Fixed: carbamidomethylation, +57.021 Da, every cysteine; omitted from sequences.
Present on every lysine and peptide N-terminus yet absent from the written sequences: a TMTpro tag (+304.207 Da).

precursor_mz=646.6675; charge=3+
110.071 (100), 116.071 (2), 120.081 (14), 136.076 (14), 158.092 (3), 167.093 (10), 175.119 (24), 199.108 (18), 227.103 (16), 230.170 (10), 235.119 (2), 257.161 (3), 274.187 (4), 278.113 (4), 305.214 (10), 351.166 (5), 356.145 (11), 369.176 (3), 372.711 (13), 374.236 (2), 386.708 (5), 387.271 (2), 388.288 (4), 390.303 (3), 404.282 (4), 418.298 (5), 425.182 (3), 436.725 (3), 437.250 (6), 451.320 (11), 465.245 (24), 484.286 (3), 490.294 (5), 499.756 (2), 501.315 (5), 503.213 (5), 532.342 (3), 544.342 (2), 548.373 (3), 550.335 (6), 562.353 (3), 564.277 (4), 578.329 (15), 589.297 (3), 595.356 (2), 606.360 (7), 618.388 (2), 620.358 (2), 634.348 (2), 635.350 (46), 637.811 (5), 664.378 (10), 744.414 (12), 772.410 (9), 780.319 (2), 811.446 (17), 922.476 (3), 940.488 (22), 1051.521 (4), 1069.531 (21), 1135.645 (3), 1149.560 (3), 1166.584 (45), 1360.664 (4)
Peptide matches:
#1 CLGHPEEFYNLVR (confident, 99%)
Elemental formula: C81[13C]7H133N21[15N]2O24S
Calculated mass: 1936.9790 Da
Mass error: +0.9 ppm
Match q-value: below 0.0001
Source protein: Squalene synthase (FDFT1, P37268)
Protein positions: 6-18
Protein's organism: Homo sapiens
Neutral mass: 1936.981 Da
Residues whose order the peaks leave open: none
What each peak is:
110.071 100 imm. H
116.071 2 none
120.081 14 imm. F
136.076 14 imm. Y
158.092 3 y_1-NH3
167.093 10 none
175.119 24 y_1
199.108 18 PE-CO internal
227.103 16 PE internal
230.170 10 none
235.119 2 HP internal
257.161 3 y_2-NH3
274.187 4 y_2
278.113 4 YN internal
305.214 10 tag ion
351.166 5 none
356.145 11 PEE internal
369.176 3 none
372.711 13 none
374.236 2 none
386.708 5 b_4^2
387.271 2 y_3
388.288 4 none
390.303 3 none
404.282 4 none
418.298 5 none
425.182 3 FYN internal
436.725 3 none
437.250 6 a_1
451.320 11 none
465.245 24 b_1
484.286 3 y_4-NH3
490.294 5 none
499.756 2 b_6^2
501.315 5 y_4
503.213 5 PEEF internal
532.342 3 none
544.342 2 none
548.373 3 none
550.335 6 a_2
562.353 3 none
564.277 4 b_7^2
578.329 15 b_2
589.297 3 none
595.356 2 none
606.360 7 none
618.388 2 none
620.358 2 none
634.348 2 none
635.350 46 b_3
637.811 5 b_8^2
664.378 10 y_5
744.414 12 a_4
772.410 9 b_4
780.319 2 PEEFYN internal
811.446 17 y_6
922.476 3 y_7-H2O
940.488 22 y_7
1051.521 4 y_8-H2O
1069.531 21 y_8
1135.645 3 none
1149.560 3 y_9-NH3
1166.584 45 y_9
1360.664 4 y_11

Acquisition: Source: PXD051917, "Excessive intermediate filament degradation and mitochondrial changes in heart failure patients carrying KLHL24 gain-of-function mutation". organism=Homo sapiens. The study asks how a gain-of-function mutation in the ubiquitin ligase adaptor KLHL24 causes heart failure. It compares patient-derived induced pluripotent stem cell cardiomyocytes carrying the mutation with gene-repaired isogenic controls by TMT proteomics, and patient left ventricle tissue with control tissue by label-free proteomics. Digestion was done with trypsin. Fragmentation was carried out by HCD, with Orbitrap Exploris 480 as the instrument.